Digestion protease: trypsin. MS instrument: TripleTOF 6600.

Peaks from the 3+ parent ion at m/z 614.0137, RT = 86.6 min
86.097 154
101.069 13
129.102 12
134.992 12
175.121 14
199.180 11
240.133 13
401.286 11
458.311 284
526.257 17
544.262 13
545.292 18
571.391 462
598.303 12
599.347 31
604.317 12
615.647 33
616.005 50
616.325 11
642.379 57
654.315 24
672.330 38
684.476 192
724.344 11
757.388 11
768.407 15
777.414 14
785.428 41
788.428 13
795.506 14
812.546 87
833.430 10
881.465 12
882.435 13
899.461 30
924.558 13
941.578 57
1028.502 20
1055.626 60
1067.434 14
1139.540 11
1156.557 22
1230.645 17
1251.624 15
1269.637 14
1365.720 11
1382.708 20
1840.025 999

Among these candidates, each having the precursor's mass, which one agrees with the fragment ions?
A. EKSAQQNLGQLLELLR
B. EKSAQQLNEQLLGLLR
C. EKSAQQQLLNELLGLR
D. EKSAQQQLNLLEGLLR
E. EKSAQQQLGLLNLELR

Select B (EKSAQQLNEQLLGLLR). Matched b and y ions stand at 6 for A, 16 for B, 7 for C, 6 for D and 3 for E.

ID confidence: confident
Interpreted peaks: 175.121 [y1], 401.286 [y3], 458.311 [y4], 571.391 [y5], 684.476 [y6], 812.546 [y7], 941.578 [y8], 1055.626 [y9], 544.262 [b5], 672.330 [b6], 785.428 [b7], 899.461 [b8], 1028.502 [b9], 1156.557 [b10], 1269.637 [b11], 1382.708 [b12], 795.506 [y7-NH3], 924.558 [y8-NH3], 240.133 [b2-H2O], 526.257 [b5-H2O], 654.315 [b6-H2O], 882.435 [b8-NH3], 1139.540 [b10-NH3], 1251.624 [b11-H2O], 1365.720 [b12-NH3], 768.407 [b14-NH3 2+], 1840.025 [prec], 86.097 [imm L/I], 101.069 [imm Q]